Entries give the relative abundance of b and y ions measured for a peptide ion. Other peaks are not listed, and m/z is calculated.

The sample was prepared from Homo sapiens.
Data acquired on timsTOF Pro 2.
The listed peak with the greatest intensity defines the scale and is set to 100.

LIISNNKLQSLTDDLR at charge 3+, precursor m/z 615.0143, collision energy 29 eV
227.175	17	b2
288.203	25	y2
340.259	17	b3
403.230	11	y3
427.292	13	b4
518.257	18	y4
556.327	20	b10²⁺
612.869	23	b11²⁺
619.305	53	y5
651.854	20	y11²⁺
708.876	24	y12²⁺
732.389	13	y6
752.392	69	y13²⁺
783.472	15	b7
808.934	100	y14²⁺
819.421	40	y7
865.476	20	y15²⁺
896.556	19	b8
947.479	23	y8
1024.615	8	b9
1060.563	20	y9
1111.647	3	b10
1188.658	3	y10

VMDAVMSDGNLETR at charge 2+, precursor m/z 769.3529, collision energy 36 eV
231.116	25	b2
276.167	35	y2
346.143	43	b3
417.180	55	b4
516.249	52	b5
518.293	22	y4
632.336	21	y5
647.289	44	b6
689.358	13	y6
734.321	37	b7
804.385	14	y7
849.348	23	b8
891.417	81	y8
1020.412	14	b10
1022.457	100	y9
1121.526	19	y10
1133.497	17	b11
1192.563	20	y11
1307.590	17	y12

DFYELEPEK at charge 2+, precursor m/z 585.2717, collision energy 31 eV
263.103	39	b2
276.155	57	y2
373.208	77	y3
426.166	33	b3
502.251	24	y4
555.209	27	b4
615.335	100	y5
668.293	11	b5
744.377	84	y6
797.335	31	b6
907.441	86	y7
1054.509	10	y8

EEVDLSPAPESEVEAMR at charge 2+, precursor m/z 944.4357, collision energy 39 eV
259.092	31	b2
377.197	31	y3
473.188	36	b4
506.239	48	y4
586.272	47	b5
605.308	24	y5
673.304	100	b6
734.350	17	y6
770.357	18	b7
821.382	35	y7
841.394	13	b8
1047.478	24	y9
1118.515	11	y10
1215.567	48	y11
1283.564	20	b12
1302.599	20	y12
1511.675	27	b14